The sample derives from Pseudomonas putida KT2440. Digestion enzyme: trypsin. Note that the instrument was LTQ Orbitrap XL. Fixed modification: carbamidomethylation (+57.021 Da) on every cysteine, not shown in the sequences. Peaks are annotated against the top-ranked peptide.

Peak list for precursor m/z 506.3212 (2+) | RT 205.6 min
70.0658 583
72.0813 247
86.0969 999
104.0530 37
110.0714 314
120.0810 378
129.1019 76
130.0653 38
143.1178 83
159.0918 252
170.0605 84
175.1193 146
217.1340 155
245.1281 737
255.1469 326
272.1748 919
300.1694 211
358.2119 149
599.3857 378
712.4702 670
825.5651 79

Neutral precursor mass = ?
In daltons, 1010.628, from (m/z − 1.00728) × 2.

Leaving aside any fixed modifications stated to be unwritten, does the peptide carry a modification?
Negative.

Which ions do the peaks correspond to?
y1 +R (175.1193), y2 +P (272.1748), y5 +TLL (599.3857), y6 +I (712.4702), y7 +I (825.5651), b2 +WI (300.1694), y2-NH3 (255.1469), P immonium (70.0658), L/I immonium (86.0969), W immonium (159.0918)

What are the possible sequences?
WIITLLPR
Estimated confidence: confident

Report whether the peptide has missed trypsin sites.
It has none.